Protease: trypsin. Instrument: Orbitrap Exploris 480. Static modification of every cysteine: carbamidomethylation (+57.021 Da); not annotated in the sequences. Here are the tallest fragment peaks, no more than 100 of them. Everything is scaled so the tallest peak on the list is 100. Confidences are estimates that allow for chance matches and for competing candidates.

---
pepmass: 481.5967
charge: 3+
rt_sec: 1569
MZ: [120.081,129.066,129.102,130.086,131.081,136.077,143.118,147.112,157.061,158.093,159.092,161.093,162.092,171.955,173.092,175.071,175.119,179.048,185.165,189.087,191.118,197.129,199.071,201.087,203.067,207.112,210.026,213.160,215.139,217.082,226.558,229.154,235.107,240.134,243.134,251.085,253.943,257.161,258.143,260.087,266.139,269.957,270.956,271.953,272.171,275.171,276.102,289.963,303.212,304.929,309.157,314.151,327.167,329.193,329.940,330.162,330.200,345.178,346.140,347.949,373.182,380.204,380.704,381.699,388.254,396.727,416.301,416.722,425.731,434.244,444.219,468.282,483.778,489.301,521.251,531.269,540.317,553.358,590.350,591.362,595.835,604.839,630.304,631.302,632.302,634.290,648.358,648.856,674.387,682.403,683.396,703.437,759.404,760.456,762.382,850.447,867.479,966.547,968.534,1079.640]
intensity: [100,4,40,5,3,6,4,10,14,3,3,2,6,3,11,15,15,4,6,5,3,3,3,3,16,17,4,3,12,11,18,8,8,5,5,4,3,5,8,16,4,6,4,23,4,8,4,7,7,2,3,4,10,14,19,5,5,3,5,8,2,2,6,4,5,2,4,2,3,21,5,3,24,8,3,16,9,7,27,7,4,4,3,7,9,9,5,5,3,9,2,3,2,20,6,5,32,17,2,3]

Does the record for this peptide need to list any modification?
No reportable modification.

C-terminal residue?
The residue is arginine (R).

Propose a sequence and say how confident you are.
FSEIVGQEHIKR
Estimated confidence: confident

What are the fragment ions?
- 120.081: immonium F
- 867.479: y7
- 483.778: y8^2+
- 434.244: y7^2+
- 207.112: a2
- 966.547: y8
- 175.119: y1
- 540.317: y9^2+
- 682.403: y5
- 235.107: b2
- 553.358: y4
- 303.212: y2
- 850.447: y7-NH3
- 346.140: b3-H2O
- 648.856: y11^2+ M+1
- 648.358: y11^2+
- 595.835: y10-H2O^2+
- 604.839: y10^2+
- 416.301: y3
- 158.093: y1-NH3
- 1079.640: y9
- 425.731: y7-NH3^2+
- 396.727: y6-H2O^2+

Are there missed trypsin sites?
1, after K11.

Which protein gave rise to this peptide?
DNA polymerase III subunit gamma/tau (dnaX, A0ABX5QRD0), residues 13 to 24.

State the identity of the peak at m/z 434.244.
m/z 434.244 = y7^2+; the last 7 residues (GQEHIKR), charge 2+.